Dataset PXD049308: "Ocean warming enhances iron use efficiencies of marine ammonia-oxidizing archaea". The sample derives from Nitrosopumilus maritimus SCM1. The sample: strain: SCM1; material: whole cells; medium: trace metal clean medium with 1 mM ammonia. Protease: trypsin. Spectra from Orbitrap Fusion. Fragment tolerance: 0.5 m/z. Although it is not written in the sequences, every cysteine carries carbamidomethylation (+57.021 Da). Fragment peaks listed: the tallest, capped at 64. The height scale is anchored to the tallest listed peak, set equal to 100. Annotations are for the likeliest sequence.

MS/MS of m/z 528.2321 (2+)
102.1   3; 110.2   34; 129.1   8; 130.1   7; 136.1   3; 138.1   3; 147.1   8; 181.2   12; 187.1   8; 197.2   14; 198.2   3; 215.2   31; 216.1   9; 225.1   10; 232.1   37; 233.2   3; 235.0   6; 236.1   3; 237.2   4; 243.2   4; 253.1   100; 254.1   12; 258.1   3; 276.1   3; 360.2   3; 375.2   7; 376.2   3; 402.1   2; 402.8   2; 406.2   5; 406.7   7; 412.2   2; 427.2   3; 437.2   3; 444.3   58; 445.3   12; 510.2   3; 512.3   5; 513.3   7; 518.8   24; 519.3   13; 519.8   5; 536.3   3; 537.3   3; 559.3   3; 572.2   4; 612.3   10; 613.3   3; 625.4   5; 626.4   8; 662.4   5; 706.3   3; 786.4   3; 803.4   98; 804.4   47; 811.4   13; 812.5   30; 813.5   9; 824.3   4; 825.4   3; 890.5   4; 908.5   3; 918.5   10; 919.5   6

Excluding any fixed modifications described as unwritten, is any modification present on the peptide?
Modifications to report: none.

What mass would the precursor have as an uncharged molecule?
1054.450 Da. Working: subtract the proton mass 1.00728 from the m/z, then multiply by 2.

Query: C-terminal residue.
Arginine (R)

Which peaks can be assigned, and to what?
232.1 y2+ +GR | 444.3 y4+ +PD | 559.3 y5+ +D | 706.3 y6+ +F | 803.4 y7+ +P | 918.5 y8+ +D | 253.1 b2+ +HD | 612.3 b5+ +PFD | 824.3 b7+ +PD | 427.2 y4-NH3+ | 786.4 y7-NH3+ | 235.0 b2-H2O+ | 225.1 a2+ | 519.3 p-H2O++ | 445.3 y4+ isotope | 613.3 b5+ isotope | 804.4 y7+ isotope | 825.4 b7+ isotope | 919.5 y8+ isotope

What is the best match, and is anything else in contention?
* HDPFDPDGR [0.99]

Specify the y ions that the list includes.
y2, y4, y5, y6, y7 and y8.

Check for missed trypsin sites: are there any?
Missed sites: 0.